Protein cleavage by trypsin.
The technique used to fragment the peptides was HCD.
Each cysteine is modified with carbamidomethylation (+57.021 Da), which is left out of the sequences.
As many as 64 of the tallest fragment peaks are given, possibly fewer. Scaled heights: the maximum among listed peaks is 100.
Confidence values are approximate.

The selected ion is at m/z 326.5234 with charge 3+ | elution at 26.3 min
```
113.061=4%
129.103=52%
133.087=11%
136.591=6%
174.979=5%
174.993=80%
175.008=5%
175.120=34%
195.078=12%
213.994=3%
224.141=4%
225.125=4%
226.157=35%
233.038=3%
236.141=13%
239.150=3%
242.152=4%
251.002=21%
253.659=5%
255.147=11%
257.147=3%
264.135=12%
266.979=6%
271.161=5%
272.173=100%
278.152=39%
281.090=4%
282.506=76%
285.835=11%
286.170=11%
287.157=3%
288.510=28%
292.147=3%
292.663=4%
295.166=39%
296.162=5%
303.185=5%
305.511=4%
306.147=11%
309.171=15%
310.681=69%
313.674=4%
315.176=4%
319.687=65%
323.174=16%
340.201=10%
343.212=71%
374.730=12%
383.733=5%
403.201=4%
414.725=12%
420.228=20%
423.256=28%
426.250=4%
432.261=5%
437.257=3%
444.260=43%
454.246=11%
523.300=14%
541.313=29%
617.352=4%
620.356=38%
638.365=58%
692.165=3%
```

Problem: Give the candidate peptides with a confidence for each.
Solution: NPKPPTAPR - very strong, 99%

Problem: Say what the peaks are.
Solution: 136.591 [y2^2+]; 175.120 [y1]; 195.078 [b2-NH3]; 226.157 [internal-PK]; 255.147 [y2-NH3]; 271.161 [y5^2+]; 272.173 [y2]; 278.152 [internal-PPT-H2O]; 288.510 [y8^3+]; 296.162 [internal-PPT]; 310.681 [y6-H2O^2+]; 319.687 [y6^2+]; 323.174 [b3-NH3]; 340.201 [b3]; 343.212 [y3]; 374.730 [y7-H2O^2+]; 383.733 [y7^2+]; 420.228 [b4-NH3]; 423.256 [y8-H2O^2+]; 426.250 [y4-H2O]; 432.261 [y8^2+]; 437.257 [b4]; 444.260 [y4]; 523.300 [y5-H2O]; 541.313 [y5]; 620.356 [y6-H2O]; 638.365 [y6]